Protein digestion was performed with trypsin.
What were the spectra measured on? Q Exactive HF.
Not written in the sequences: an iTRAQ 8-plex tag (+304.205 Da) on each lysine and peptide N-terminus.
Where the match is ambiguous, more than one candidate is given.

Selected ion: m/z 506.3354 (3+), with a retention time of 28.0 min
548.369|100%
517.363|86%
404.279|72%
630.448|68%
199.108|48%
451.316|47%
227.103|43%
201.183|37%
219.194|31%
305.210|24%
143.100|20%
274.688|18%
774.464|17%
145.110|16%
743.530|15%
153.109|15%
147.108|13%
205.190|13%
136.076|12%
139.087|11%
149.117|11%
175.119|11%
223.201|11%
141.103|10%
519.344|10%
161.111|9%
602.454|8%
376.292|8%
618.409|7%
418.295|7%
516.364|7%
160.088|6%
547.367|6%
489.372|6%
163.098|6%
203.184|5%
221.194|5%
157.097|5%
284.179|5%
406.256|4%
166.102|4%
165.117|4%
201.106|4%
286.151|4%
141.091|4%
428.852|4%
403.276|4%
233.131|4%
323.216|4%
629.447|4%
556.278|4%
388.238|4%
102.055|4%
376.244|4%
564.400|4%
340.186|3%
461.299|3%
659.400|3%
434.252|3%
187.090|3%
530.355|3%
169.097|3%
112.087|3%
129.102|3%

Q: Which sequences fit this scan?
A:
* VILLPEPK (confidence 99%)

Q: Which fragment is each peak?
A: {"548.37": "y2", "517.36": "b2", "404.28": "b1", "630.45": "b3", "199.11": "internal PE-CO", "451.32": "y1", "227.10": "internal PE", "305.21": "cleaved tag", "274.69": "y2++", "774.46": "y4", "743.53": "b4", "602.45": "a3", "489.37": "a2", "102.06": "imm. E", "340.19": "internal LPE", "659.40": "y3-H2O", "530.36": "y2-H2O"}

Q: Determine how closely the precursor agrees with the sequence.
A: The theoretical m/z is 506.3356, which gives an error of -0.4 ppm.

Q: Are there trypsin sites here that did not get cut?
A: None.